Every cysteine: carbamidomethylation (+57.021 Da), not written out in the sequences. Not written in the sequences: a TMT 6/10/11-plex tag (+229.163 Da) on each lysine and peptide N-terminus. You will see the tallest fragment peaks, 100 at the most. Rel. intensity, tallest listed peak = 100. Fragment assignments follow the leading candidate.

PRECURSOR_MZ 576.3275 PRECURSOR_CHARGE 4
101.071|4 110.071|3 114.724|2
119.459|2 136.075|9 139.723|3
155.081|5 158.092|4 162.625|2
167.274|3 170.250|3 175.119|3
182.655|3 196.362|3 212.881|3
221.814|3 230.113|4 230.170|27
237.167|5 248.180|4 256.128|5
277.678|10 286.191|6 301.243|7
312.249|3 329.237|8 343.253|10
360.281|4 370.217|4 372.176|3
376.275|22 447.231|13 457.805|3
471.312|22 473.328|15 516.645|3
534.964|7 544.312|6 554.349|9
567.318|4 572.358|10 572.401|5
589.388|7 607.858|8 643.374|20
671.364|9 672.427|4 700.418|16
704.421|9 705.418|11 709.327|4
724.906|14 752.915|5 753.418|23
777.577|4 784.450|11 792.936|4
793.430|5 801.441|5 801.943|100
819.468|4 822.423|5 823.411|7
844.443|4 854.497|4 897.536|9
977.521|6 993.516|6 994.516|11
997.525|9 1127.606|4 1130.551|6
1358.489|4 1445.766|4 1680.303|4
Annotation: 101.071 (imm Q) | 136.075 (imm Y) | 155.081 (int PG) | 230.113 (int QT) | 230.170 (tag ion) | 237.167 (y2 2+) | 343.253 (b1) | 376.275 (y1) | 471.312 (b2) | 473.328 (y2) | 534.964 (y13 3+) | 554.349 (b3-H2O) | 572.358 (b3) | 607.858 (y9 2+) | 643.374 (y10 2+) | 672.427 (a4) | 700.418 (b4) | 724.906 (y11 2+) | 753.418 (y12 2+) | 792.936 (y13-H2O 2+) | 793.430 (y13-NH3 2+) | 801.943 (y13 2+) | 844.443 (b13 2+) | 854.497 (b6)
Sequence: IQTQPGYANTLRDAAPK
P(correct): 0.99
PTMs: only the fixed ones; Monoisotopic mass: 2301.2847 Da; Intensity explained: 56%; Backbone bonds with an ion: 11 of 16; Source protein: Solute carrier family 25 member 3 (SLC25A3, A0ABI7Z7D7); Location: 190-206; Species: Felis catus; Observed mass: 2301.281 Da; Order taken from the database: N9-D13

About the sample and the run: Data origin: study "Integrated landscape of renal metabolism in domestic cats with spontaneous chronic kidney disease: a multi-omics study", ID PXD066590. The sample analysed here came from Felis catus. Recorded for this sample: material: kidney medulla. Digest: trypsin. Which instrument? Orbitrap Fusion Lumos.